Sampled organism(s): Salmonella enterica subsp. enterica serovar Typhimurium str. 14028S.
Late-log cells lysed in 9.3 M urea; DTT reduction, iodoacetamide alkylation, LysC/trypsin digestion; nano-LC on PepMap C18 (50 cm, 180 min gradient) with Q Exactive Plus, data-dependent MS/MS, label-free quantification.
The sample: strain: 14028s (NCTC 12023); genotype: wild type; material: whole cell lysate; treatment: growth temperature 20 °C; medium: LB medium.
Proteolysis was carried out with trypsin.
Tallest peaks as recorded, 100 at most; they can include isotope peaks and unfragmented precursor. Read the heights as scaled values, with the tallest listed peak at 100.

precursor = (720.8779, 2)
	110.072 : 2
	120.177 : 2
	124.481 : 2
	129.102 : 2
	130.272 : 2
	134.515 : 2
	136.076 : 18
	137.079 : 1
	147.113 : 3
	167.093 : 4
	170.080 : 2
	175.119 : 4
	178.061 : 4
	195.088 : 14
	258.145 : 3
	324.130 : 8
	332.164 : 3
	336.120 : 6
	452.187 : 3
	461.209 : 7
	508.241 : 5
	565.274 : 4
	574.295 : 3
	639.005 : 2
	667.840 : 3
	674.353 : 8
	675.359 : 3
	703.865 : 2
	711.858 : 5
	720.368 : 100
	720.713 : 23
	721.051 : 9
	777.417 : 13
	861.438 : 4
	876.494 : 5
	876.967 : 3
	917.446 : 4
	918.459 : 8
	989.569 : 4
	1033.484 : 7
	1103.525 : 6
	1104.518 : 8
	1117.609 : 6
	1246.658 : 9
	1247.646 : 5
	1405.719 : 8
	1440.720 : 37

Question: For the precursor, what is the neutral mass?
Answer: That works out to 1439.741 Da: (m/z − 1.00728) × 2.

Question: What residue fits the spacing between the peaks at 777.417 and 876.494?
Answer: The observed gap, 99.077, agrees with the residue mass of valine (V), 99.068.

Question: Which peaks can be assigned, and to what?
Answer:
ion	m/z
y1	147.113
y4	508.241
y7	777.417
y8	876.494
y9	989.569
y11	1246.658
b2	195.088
b3	324.130
b4	452.187
b5	565.274
y1-H2O	129.102
y2-H2O	258.145
b11-H2O^2+	574.295
a2	167.093
internal VMT	332.164
internal VMTE	461.209
imm H	110.072

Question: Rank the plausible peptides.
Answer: GHEQLVGLVMTEK
Match probability: 99%

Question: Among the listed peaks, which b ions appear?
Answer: b2, b3, b4 and b5.